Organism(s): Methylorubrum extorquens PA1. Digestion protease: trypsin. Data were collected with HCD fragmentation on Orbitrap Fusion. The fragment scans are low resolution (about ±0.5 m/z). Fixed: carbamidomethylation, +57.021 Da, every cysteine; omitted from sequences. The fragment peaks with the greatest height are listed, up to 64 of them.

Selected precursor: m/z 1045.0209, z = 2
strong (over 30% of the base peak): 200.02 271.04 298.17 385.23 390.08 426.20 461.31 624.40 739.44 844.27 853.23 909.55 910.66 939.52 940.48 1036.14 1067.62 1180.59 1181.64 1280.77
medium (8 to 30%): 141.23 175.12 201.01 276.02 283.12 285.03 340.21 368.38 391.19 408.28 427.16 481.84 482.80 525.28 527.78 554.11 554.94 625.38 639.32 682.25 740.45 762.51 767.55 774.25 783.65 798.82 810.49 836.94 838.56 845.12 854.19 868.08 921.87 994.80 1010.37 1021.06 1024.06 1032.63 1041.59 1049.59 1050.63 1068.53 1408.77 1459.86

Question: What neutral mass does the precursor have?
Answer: Evaluating 2 × (m/z − 1.00728) gives 2088.027 Da.

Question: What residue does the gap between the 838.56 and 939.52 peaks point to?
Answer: Subtraction gives 100.96, which matches the residue mass of threonine (T) (101.05).

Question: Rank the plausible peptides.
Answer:
  (carb)-GVANPAEQVLQTVDYANTR [high]

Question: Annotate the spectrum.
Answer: 175.12: y1; 390.08: y3; 461.31: y4; 624.40: y5; 739.44: y6; 838.56: y7; 939.52: y8; 1067.62: y9; 1180.59: y10; 853.23: y15++; 200.02: b2; 385.23: b4; 682.25: b7; 810.49: b8; 909.55: b9; 1049.59: y9-H2O; 1050.63: y9-NH3; 525.28: a6 or y9-H2O++; 1036.14: prec-H2O++; 391.19: y3 13C; 625.38: y5 13C; 740.45: y6 13C; 940.48: y8 13C; 1068.53: y9 13C

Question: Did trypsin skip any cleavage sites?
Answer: The peptide contains none.

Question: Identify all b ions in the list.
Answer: b2, b4, b7, b8 and b9.